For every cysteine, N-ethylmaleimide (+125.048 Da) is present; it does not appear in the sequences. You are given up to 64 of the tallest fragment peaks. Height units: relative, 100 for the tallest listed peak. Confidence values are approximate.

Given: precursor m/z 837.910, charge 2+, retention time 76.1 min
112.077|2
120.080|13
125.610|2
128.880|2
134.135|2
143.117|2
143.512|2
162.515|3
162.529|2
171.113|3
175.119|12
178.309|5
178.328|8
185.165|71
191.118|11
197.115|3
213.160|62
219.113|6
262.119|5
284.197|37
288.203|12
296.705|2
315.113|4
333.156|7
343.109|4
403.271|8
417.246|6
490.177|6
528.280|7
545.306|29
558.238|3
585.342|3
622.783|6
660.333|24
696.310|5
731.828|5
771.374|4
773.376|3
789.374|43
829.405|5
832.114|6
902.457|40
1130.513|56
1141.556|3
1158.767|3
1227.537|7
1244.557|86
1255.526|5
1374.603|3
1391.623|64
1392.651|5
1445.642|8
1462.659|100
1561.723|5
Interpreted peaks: 120.080 is imm(F), 143.117 is int(VA-CO), 171.113 is int(VA), 175.119 is y1, 185.165 is a2, 191.118 is int(AF-CO), 213.160 is b2, 219.113 is int(AF), 262.119 is int(FN), 284.197 is b3, 288.203 is y2, 315.113 is int(NC-CO), 333.156 is int(AFN), 343.109 is int(NC), 417.246 is y3, 490.177 is int(FNC), 528.280 is b5-NH3, 545.306 is b5, 622.783 is y9++, 660.333 is y5, 696.310 is y10++, 731.828 is y11++, 789.374 is y6, 829.405 is prec-NH3++, 902.457 is y7, 1130.513 is b9, 1227.537 is y9-NH3, 1244.557 is y9, 1374.603 is y10-NH3, 1391.623 is y10, 1445.642 is y11-NH3, 1462.659 is y11, 1561.723 is y12
Assignment: IVAFNCLEDQELR
Estimated confidence: high, 99%
PTMs: only the fixed ones; Molecular formula: C73H115N19O24S; Intensity explained: 91%; Cleavages seen: 12 of 12; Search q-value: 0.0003; Order not fixed by the main ion series: none

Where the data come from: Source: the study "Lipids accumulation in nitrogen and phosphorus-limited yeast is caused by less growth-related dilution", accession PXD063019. Species in the dataset: Yarrowia lipolytica and Rhodotorula toruloides. Recorded for this sample: strain: IFO0880; material: cells; method: label-free data-dependent acquisition, Orbitrap Fusion Lumos. The digestion used trypsin. Fragmentation: HCD.